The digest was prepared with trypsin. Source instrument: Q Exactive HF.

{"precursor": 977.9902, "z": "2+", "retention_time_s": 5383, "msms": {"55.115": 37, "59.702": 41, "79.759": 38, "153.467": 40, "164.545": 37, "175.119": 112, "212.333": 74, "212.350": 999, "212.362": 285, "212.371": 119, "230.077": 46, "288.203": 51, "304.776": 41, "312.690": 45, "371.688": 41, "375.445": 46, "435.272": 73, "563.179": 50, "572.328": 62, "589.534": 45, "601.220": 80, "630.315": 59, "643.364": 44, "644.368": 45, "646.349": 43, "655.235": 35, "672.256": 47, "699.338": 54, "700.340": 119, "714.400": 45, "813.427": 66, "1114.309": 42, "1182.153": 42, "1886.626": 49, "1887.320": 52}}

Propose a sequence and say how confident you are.
NDNQEASIAGAVAAAHFIR, probability 99%

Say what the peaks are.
{"175.12": "y(1)", "288.20": "y(2)", "435.27": "y(3)", "572.33": "y(4)", "643.36": "y(5)", "714.40": "y(6)", "230.08": "b(2)", "601.22": "b(5)", "672.26": "b(6)", "655.24": "b(6)-NH3"}

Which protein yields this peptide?
Fructose-bisphosphate aldolase (CNAG_06770, J9VI18), residues 76 to 94.

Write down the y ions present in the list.
y1, y2, y3, y4, y5 and y6.

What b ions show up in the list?
b2, b5 and b6.